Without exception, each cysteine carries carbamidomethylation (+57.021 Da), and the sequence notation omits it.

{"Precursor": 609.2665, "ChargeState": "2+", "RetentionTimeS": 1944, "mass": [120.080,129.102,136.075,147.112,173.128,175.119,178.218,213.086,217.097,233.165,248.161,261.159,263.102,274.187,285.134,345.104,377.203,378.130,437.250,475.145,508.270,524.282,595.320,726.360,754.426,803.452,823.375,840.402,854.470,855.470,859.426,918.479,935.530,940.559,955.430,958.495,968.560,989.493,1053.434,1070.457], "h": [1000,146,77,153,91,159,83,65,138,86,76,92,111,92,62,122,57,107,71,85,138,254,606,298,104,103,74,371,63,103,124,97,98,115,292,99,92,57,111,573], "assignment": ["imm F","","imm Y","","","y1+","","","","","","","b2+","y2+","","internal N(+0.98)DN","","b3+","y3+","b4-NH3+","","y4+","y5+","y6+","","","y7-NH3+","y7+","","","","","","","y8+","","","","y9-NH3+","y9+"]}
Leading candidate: FN(+0.98)DNMASYVR (confidence 0.99)
Calculated mass: 1216.5183 Da
Mass error: +0.1 ppm
Backbone bonds with an ion: 9 of 9
Protein match: TonB-dependent receptor (Fjoh_1260, A5FKG9)
Protein positions: 626-635
Organism: Flavobacterium johnsoniae
Neutral mass: 1216.518 Da

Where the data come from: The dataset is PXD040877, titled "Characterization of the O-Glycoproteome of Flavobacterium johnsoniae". Organism of origin: Flavobacterium johnsoniae UW101. The sample was digested using trypsin. Instrument = Orbitrap Fusion Lumos.